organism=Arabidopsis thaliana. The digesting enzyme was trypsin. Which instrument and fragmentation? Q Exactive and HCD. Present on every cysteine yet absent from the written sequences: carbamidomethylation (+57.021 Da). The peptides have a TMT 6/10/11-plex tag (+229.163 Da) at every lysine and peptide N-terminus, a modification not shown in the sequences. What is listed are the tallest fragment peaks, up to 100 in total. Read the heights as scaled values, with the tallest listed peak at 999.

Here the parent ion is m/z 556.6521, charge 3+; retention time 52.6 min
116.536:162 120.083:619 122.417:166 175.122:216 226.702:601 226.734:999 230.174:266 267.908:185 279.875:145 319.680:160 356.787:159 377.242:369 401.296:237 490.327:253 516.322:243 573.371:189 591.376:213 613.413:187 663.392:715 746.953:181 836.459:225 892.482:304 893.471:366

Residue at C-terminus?
R (arginine).

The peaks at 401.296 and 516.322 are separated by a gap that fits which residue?
Observed difference: 115.026. Matching residue: aspartate (D). Residue mass: 115.027.

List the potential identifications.
1. FLTEDGLFDIIR, almost certain

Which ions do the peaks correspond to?
120.083 imm(F), 175.122 y1, 230.174 cleaved tag, 377.242 b1, 401.296 y3, 490.327 b2, 516.322 y4, 573.371 b3-18, 591.376 b3, 663.392 y5, 892.482 b6

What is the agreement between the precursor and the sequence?
Calculated m/z: 556.6450; error: +12.7 ppm.

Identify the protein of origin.
Replication factor C subunit 1 (RFC1, Q9C587), residues 269 to 280; it is shared, with other genes numbering 4.

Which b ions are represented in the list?
b1, b2, b3 and b6.